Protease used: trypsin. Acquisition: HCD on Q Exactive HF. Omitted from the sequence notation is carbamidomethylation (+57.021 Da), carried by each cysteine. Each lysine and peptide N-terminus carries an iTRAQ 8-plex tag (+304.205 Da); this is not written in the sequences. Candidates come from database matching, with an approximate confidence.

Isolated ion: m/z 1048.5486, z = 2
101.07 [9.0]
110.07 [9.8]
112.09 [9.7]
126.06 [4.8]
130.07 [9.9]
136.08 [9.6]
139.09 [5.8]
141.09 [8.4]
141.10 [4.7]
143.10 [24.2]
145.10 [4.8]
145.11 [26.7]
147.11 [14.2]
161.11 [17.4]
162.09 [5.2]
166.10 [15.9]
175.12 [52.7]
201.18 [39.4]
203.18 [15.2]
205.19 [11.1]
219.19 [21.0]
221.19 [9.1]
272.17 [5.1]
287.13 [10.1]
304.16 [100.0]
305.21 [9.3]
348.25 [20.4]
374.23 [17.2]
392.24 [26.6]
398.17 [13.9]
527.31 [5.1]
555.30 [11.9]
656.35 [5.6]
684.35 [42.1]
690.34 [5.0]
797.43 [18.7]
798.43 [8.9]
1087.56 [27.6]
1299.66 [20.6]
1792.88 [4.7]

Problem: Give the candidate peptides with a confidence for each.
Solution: SYELPDGQVITIGDER
Reliability: 90%

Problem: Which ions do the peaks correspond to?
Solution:
  175.12 y1
  304.16 y2
  690.34 y6
  1087.56 y10
  1299.66 y12
  392.24 b1
  555.30 b2
  684.35 b3
  797.43 b4
  287.13 y2-NH3
  527.31 a2
  656.35 a3
  398.17 internal PDGQ
  101.07 immonium Q
  112.09 immonium R-NH3
  136.08 immonium Y
  305.21 tag ion

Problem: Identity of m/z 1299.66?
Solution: The peak at m/z 1299.66 belongs to y12, i.e. the last 12 residues (PDGQVITIGDER), charge 1+.

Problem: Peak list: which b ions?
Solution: b1, b2, b3 and b4.